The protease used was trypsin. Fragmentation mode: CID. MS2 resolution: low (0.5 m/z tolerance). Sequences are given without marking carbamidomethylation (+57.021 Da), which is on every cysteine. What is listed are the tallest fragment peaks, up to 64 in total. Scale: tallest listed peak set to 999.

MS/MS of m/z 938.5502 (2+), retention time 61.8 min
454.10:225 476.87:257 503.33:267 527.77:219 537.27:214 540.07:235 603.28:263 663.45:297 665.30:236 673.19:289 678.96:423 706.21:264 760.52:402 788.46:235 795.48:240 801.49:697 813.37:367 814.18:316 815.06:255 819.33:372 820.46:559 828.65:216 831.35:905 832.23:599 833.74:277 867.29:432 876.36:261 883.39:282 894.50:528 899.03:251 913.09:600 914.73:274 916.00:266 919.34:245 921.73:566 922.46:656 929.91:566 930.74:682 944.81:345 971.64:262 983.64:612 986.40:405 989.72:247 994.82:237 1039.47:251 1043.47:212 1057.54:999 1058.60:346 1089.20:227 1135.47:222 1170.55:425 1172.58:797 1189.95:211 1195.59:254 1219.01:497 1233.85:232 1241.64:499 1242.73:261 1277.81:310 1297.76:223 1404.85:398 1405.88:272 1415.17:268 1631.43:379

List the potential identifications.
GLTSLYALILNNNKLTK (99%)

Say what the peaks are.
1057.54 is y9 | 831.35 is y7 | 832.23 is y7 13C | 929.91 is p-H2O(2+) | 1241.64 is y11 | 1170.55 is y10 | 1404.85 is y12 | 819.33 is b8 | 1058.60 is y9 13C | 1405.88 is y12 13C | 706.21 is b7 | 603.28 is y5 | 1242.73 is y11 13C | 1039.47 is y9-H2O | 454.10 is b5-H2O

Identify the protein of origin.
Asporin (Aspn, Q99MQ4), residues 117 to 133.

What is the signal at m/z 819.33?
The peak at m/z 819.33 belongs to b8, i.e. the first 8 residues (GLTSLYAL), charge 1+.

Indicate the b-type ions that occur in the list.
b7 and b8.